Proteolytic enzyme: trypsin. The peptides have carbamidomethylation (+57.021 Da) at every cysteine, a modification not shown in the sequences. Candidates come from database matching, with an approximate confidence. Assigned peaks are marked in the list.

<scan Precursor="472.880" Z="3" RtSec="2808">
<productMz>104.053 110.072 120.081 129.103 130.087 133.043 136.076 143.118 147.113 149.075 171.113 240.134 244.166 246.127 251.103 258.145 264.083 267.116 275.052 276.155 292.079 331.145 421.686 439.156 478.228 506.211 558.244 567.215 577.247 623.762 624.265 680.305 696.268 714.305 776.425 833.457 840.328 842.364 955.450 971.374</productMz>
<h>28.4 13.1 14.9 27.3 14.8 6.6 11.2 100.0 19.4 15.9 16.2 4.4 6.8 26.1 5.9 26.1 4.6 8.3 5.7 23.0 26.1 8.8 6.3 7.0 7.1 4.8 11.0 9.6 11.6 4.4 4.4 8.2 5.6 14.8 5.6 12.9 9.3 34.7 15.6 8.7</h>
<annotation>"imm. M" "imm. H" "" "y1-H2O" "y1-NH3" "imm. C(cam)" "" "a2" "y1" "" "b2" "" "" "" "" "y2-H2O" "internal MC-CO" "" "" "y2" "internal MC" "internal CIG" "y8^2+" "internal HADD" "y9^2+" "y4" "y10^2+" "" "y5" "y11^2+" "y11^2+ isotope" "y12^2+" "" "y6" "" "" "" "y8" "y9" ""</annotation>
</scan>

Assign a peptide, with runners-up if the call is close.
GLMCIGAHADDEK - 0.99